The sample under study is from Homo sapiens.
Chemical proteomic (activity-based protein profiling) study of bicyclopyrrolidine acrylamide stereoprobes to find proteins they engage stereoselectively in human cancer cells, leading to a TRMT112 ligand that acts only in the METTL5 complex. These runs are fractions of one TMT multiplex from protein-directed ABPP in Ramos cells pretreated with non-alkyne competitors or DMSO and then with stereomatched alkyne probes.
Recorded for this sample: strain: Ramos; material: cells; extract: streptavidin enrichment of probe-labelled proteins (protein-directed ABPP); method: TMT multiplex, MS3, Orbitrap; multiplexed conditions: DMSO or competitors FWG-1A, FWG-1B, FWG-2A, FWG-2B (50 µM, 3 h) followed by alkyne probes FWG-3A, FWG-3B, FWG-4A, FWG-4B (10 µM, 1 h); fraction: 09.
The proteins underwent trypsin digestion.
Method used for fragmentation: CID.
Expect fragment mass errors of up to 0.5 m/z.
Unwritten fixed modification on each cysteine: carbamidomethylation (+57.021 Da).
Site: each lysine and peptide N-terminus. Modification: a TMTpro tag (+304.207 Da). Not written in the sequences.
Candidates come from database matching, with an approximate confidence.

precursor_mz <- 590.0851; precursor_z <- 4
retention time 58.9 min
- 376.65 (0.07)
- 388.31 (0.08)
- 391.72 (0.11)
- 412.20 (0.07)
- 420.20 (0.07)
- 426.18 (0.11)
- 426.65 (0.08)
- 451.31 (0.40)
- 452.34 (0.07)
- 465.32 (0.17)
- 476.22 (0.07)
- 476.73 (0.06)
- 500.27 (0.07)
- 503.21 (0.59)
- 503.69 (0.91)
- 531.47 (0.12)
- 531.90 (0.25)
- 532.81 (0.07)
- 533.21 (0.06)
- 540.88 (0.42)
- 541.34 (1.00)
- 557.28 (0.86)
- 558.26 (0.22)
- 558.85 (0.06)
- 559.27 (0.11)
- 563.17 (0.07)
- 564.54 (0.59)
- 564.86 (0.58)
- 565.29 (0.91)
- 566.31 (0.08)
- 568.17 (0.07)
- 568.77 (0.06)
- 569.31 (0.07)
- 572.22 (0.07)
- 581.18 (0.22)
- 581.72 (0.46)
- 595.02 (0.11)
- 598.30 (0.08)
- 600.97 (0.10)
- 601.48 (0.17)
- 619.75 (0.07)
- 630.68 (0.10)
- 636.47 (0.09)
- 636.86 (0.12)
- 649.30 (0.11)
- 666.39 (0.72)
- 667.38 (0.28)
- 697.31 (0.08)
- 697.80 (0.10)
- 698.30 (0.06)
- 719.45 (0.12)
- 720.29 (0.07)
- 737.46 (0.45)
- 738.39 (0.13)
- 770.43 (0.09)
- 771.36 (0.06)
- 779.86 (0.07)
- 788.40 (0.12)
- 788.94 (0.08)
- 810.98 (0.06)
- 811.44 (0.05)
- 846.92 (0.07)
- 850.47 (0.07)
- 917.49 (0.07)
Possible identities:
- DHPQFLTLHNLATNK	0.99
Modified residues: only the fixed ones
Formula: C94[13C]14H171N25[15N]4O29
Protein's organism: Homo sapiens
Precursor neutral mass: 2356.311 Da
Residues the ladder does not order: P3-Q4, F5-N10
Peaks accounted for:
- 376.65 (0.07) = unassigned
- 388.31 (0.08) = unassigned
- 391.72 (0.11) = b4²⁺
- 412.20 (0.07) = unassigned
- 420.20 (0.07) = b1
- 426.18 (0.11) = unassigned
- 426.65 (0.08) = unassigned
- 451.31 (0.40) = y1
- 452.34 (0.07) = y1 13C
- 465.32 (0.17) = b5²⁺ or b9³⁺
- 476.22 (0.07) = unassigned
- 476.73 (0.06) = unassigned
- 500.27 (0.07) = unassigned
- 503.21 (0.59) = b10³⁺
- 503.69 (0.91) = unassigned
- 531.47 (0.12) = unassigned
- 531.90 (0.25) = unassigned
- 532.81 (0.07) = unassigned
- 533.21 (0.06) = unassigned
- 540.88 (0.42) = unassigned
- 541.34 (1.00) = b11³⁺
- 557.28 (0.86) = b2
- 558.26 (0.22) = b2 13C
- 558.85 (0.06) = unassigned
- 559.27 (0.11) = unassigned
- 563.17 (0.07) = unassigned
- 564.54 (0.59) = unassigned
- 564.86 (0.58) = b12³⁺
- 565.29 (0.91) = y2
- 566.31 (0.08) = y2 13C
- 568.17 (0.07) = unassigned
- 568.77 (0.06) = unassigned
- 569.31 (0.07) = unassigned
- 572.22 (0.07) = unassigned
- 581.18 (0.22) = unassigned
- 581.72 (0.46) = unassigned
- 595.02 (0.11) = unassigned
- 598.30 (0.08) = unassigned
- 600.97 (0.10) = unassigned
- 601.48 (0.17) = unassigned
- 619.75 (0.07) = unassigned
- 630.68 (0.10) = unassigned
- 636.47 (0.09) = unassigned
- 636.86 (0.12) = unassigned
- 649.30 (0.11) = unassigned
- 666.39 (0.72) = y3
- 667.38 (0.28) = y3 13C
- 697.31 (0.08) = unassigned
- 697.80 (0.10) = unassigned
- 698.30 (0.06) = unassigned
- 719.45 (0.12) = y4-H2O
- 720.29 (0.07) = y4-H2O 13C
- 737.46 (0.45) = y4
- 738.39 (0.13) = y4 13C
- 770.43 (0.09) = unassigned
- 771.36 (0.06) = unassigned
- 779.86 (0.07) = unassigned
- 788.40 (0.12) = y11²⁺
- 788.94 (0.08) = unassigned
- 810.98 (0.06) = b11²⁺
- 811.44 (0.05) = unassigned
- 846.92 (0.07) = unassigned
- 850.47 (0.07) = y5
- 917.49 (0.07) = unassigned